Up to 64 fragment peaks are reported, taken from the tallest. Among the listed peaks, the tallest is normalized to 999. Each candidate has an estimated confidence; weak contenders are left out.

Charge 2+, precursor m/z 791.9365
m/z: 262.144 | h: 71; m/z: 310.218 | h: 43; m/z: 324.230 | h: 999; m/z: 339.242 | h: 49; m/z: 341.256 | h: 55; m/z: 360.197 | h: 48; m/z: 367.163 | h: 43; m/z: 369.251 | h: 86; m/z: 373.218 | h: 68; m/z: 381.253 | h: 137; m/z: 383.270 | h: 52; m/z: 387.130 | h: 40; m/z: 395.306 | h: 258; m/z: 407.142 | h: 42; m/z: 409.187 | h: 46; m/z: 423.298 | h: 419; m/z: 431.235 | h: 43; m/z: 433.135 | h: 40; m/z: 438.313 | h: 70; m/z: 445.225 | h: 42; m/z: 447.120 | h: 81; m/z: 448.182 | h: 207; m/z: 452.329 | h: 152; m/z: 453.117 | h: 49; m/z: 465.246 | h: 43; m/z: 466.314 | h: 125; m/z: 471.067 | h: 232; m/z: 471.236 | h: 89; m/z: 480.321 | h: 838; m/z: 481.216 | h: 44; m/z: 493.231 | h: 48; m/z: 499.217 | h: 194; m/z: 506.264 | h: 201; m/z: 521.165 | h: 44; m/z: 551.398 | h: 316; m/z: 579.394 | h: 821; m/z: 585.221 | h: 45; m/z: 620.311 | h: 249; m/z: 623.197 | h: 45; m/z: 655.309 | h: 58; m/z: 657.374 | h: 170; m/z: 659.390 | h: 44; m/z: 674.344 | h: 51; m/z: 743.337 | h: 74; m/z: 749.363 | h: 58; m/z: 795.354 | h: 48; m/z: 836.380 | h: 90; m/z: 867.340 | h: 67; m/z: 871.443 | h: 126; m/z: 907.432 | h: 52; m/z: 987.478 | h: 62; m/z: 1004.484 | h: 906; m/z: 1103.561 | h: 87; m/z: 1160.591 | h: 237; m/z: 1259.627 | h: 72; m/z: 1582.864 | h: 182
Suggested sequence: PLLVGVPASENPFKD
Probability: 99%
Precursor mass error: +11.5 ppm
Bond coverage: 10 of 14
Neutral mass: 1581.858 Da
Residues whose order the peaks leave open: P1-L3, P12-F13, K14-D15
Marked peaks: y(2) = 262.144 | b(3) = 324.230 | int. LVGV = 369.251 | int. LLVG = 383.270 | a(4) = 395.306 | b(4) = 423.298 | y(8)-18^2 = 445.225 | a(5) = 452.329 | b(5) = 480.321 | int. PASEN = 499.217 | y(4) = 506.264 | a(6) = 551.398 | b(6) = 579.394 | y(5) = 620.311 | y(6) = 749.363 | y(7) = 836.380 | y(8) = 907.432 | y(9)-17 = 987.478 | y(9) = 1004.484 | y(10) = 1103.561 | y(11) = 1160.591 | y(12) = 1259.627 | precursor = 1582.864

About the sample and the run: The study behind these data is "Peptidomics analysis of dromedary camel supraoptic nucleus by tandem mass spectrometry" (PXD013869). The sample originates from Camelus dromedarius. Seasonal peptidomics of the dromedary camel supraoptic nucleus, part of a study linking hypothalamo-neurohypophyseal system adaptation to summer dehydration. Tissue extracts from summer (n=3) and winter (n=4) animals were pooled by season, fractionated by HPLC, and peptide-containing fractions were characterized by LC-MS/MS for qualitative comparison. Sample details: run type: fraction series; material: supraoptic nucleus; setting: summer; extract: aqueous 2,5-dihydroxybenzoic acid extract, C18 HPLC fraction. Prep note: protease digestion skipped. The experiment used impact HD as its mass spectrometer.